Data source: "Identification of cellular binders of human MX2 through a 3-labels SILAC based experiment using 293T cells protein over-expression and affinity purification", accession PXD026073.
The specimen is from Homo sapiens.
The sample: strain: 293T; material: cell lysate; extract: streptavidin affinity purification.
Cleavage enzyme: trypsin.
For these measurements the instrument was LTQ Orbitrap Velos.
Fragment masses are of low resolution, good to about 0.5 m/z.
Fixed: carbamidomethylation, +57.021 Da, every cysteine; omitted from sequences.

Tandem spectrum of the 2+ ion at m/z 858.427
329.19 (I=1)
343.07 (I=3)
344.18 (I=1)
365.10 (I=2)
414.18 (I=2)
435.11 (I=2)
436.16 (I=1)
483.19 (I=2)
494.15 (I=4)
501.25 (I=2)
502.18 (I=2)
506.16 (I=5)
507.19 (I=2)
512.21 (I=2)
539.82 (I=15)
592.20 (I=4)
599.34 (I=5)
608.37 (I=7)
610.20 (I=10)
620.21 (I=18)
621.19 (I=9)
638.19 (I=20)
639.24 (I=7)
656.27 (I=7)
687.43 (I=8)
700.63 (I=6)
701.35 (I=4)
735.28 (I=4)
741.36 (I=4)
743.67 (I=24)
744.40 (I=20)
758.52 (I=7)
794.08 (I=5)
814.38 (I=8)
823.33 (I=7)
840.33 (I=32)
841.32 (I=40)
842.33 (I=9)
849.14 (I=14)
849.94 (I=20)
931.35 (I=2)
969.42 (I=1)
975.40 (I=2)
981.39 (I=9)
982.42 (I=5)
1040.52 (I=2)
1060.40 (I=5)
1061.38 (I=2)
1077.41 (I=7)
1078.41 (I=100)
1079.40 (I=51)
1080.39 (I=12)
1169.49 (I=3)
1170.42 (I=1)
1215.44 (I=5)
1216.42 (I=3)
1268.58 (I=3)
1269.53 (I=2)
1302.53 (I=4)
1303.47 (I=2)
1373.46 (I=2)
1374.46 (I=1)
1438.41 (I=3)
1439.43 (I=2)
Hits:
1. NDIASHPPVEGSYAPR[+6.0201] (prob. 99%)
Mods: a heavy SILAC label on R16 | Molecular formula: C68[13C]6H112N22O25 | Theoretical neutral mass: 1714.8370 Da | Matched intensity: 59% | Bond coverage: 11 of 15 | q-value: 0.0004 | Taxon: Homo sapiens | Measured neutral mass: 1714.839 Da
What each peak is:
329.19 (I=1) = unassigned
343.07 (I=3) = b3
344.18 (I=1) = unassigned
365.10 (I=2) = unassigned
414.18 (I=2) = unassigned
435.11 (I=2) = unassigned
436.16 (I=1) = unassigned
483.19 (I=2) = unassigned
494.15 (I=4) = y4-H2O
501.25 (I=2) = unassigned
502.18 (I=2) = unassigned
506.16 (I=5) = unassigned
507.19 (I=2) = unassigned
512.21 (I=2) = y4
539.82 (I=15) = y10++
592.20 (I=4) = unassigned
599.34 (I=5) = y5
608.37 (I=7) = y11++
610.20 (I=10) = a6
620.21 (I=18) = b6-H2O
621.19 (I=9) = unassigned
638.19 (I=20) = b6
639.24 (I=7) = unassigned
656.27 (I=7) = y6
687.43 (I=8) = y13++
700.63 (I=6) = unassigned
701.35 (I=4) = unassigned
735.28 (I=4) = b7
741.36 (I=4) = unassigned
743.67 (I=24) = y14++
744.40 (I=20) = unassigned
758.52 (I=7) = unassigned
794.08 (I=5) = unassigned
814.38 (I=8) = b8-H2O
823.33 (I=7) = unassigned
840.33 (I=32) = unassigned
841.32 (I=40) = unassigned
842.33 (I=9) = unassigned
849.14 (I=14) = precursor-H2O++
849.94 (I=20) = unassigned
931.35 (I=2) = b9
969.42 (I=1) = unassigned
975.40 (I=2) = unassigned
981.39 (I=9) = y9
982.42 (I=5) = y9 iso1
1040.52 (I=2) = unassigned
1060.40 (I=5) = unassigned
1061.38 (I=2) = unassigned
1077.41 (I=7) = unassigned
1078.41 (I=100) = y10
1079.40 (I=51) = y10 iso1
1080.39 (I=12) = unassigned
1169.49 (I=3) = unassigned
1170.42 (I=1) = unassigned
1215.44 (I=5) = y11
1216.42 (I=3) = y11 iso1
1268.58 (I=3) = unassigned
1269.53 (I=2) = unassigned
1302.53 (I=4) = y12
1303.47 (I=2) = y12 iso1
1373.46 (I=2) = y13
1374.46 (I=1) = y13 iso1
1438.41 (I=3) = b14
1439.43 (I=2) = b14 iso1